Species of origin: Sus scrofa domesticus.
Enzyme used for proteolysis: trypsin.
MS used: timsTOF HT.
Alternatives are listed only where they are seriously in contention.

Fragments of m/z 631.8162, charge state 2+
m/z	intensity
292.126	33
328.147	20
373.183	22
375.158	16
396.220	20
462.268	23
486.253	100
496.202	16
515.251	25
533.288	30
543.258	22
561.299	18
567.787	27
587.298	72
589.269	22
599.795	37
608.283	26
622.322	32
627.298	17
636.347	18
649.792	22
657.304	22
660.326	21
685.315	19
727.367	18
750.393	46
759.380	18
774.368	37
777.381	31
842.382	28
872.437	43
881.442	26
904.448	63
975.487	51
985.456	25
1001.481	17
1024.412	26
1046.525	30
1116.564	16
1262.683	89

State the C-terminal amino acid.
Glutamine, written Q.

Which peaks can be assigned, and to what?
y4 (486.25); y5 (587.30); y8 (872.44); b3 (292.13); b6 (561.30); b8 (777.38); b11 (1116.56); y6-NH3 (685.32); b4-H2O (373.18); b8-H2O (759.38); b10-H2O (985.46); internal-TPE (328.15)

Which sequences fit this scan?
GFSVVADTPELQ
Match confidence: 0.99

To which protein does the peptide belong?
LIM and SH3 domain protein 1 (LASP1, A0A8D0Z2X0), residues 97 to 108.

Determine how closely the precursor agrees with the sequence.
-0.9 ppm, based on a calculated m/z of 631.8168.

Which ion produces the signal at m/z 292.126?
m/z: 292.126 | Ion: b3 | Description: the first 3 residues (GFS), charge 1+

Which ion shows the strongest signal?
The peak at m/z 486.253 is the ion y4, which here means the last 4 residues (PELQ), charge 1+.